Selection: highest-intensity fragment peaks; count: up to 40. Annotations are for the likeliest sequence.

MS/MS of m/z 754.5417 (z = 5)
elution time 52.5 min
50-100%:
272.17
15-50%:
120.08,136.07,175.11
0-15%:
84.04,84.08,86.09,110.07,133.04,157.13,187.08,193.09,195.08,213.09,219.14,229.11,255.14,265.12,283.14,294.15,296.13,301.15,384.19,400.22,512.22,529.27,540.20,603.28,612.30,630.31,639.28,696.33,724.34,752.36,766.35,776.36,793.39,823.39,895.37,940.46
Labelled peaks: 175.11 (y1+); 272.17 (y2+); 603.28 (y5+); 766.35 (y6+); 895.37 (y7+); 301.15 (b3+); 400.22 (b4+); 529.27 (b5+); 630.31 (b6+); 793.39 (b7+); 940.46 (b8+); 612.30 (b11++); 255.14 (y2-NH3+); 283.14 (b3-H2O+); 512.22 (b5-NH3+); 776.36 (b7-NH3+); 213.09 (int. DP); 265.12 (int. TY); 294.15 (int. GHV); 86.09 (Imm-L/I)
Best candidate: DGKVETYFVALDETGHVMNSGYQTC(+57.02)AEYDTDPR
P(correct): 90%
Modified residues: carbamidomethylation on C25 | Precursor mass error: +9.7 ppm | Bond coverage: 12 of 32

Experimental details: Enzyme: trypsin.